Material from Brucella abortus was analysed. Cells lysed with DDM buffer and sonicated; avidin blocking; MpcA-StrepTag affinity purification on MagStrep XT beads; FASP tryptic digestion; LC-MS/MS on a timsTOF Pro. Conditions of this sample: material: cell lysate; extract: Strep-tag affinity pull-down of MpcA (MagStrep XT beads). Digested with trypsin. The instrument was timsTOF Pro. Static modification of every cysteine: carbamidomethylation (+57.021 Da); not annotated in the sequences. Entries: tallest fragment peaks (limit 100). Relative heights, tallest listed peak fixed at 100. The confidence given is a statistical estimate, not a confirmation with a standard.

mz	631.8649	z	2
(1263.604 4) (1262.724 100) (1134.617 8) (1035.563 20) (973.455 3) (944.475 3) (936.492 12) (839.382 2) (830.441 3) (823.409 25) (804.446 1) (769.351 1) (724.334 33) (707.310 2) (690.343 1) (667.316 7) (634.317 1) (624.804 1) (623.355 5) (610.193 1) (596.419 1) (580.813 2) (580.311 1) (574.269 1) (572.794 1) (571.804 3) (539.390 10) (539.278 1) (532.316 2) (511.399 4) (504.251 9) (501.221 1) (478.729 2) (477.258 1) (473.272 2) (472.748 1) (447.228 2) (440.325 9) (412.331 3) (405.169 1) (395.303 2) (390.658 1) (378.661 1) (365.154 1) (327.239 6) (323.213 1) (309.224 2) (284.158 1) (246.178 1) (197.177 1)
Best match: KVVIVGYGSQGR (99%)
PTMs: none
Chemical formula: C56H95N17O16
Calculated monoisotopic mass: 1261.7143 Da
Precursor error: +0.8 ppm
Protein: Ketol-acid reductoisomerase (NADP(+)) (ilvC, Q57CC7)
Observed mass: 1261.715 Da
Fragment annotation:
- 309.22: b3-H2O+
- 327.24: b3+
- 412.33: a4+
- 440.33: b4+
- 447.23: y4+
- 504.25: y5+
- 511.40: a5+
- 539.39: b5+
- 596.42: b6+
- 623.36: precursor-NH3++
- 667.32: y6+
- 707.31: y7-NH3+
- 724.33: y7+
- 823.41: y8+
- 936.49: y9+
- 1035.56: y10+
- 1134.62: y11+
- 1262.72: precursor+